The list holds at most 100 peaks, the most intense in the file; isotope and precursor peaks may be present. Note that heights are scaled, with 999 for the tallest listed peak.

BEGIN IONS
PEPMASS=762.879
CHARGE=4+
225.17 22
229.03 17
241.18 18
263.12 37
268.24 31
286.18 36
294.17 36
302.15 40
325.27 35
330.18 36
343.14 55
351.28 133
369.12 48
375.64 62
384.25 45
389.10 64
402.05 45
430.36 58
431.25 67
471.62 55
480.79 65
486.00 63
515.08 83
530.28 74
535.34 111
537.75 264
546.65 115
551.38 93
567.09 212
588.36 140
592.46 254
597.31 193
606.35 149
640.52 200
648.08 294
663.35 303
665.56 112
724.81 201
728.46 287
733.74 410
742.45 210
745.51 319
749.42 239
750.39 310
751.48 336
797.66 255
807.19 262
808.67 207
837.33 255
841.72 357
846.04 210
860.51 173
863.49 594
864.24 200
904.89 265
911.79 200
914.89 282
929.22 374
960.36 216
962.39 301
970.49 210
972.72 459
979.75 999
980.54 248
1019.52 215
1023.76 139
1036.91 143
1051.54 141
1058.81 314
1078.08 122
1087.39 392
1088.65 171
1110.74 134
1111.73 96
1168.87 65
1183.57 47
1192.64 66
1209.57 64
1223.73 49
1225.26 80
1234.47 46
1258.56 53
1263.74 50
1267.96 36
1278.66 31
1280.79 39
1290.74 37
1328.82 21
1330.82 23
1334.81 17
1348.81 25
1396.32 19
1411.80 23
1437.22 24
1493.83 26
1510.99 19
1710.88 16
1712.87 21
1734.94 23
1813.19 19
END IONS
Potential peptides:
1. STFNNTIVTITDEFGNALSWSSAGALGFK: very high
PTMs: none
Monoisotopic mass: 3047.4876 Da
Cleavages seen: 13 of 28
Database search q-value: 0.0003
Stretches of unproven order: S1-I10, D12-E13, G15-A17, S19-W20, A25-L26, F28-K29
Matched peaks: 979.75 = y(19)^2 | 733.74 = y(15)^2 | 929.22 = y(18)^2 | 750.39 = y(8) | 663.35 = y(7) | 648.08 = y(13)^2 or b(6)-NH3 | 807.19 = y(16)^2 | 837.33 = y(9) | 592.46 = y(6) | 960.36 = b(9)-H2O | 860.51 = b(8)-NH3 | 1110.74 = y(11) | 351.28 = y(3) | 535.34 = y(5) | 1111.73 = y(11) iso1 | 375.64 = y(8)^2 | 1223.73 = y(12) | 1183.57 = y(23)-H2O^2 | 1290.74 = b(12)-NH3 | 294.17 = y(2) | 268.24 = y(5)^2

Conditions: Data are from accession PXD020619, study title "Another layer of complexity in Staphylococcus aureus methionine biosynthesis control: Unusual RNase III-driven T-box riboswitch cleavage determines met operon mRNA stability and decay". The sample comes from Staphylococcus aureus subsp. aureus str. Newman. Recorded for this sample: strain: Newman; material: cells; medium: chemically defined medium without methionine; treatment: methionine addition after methionine deprivation; dose: 10 mM methionine. The digesting enzyme was trypsin. MS2 resolution: low (0.5 m/z tolerance).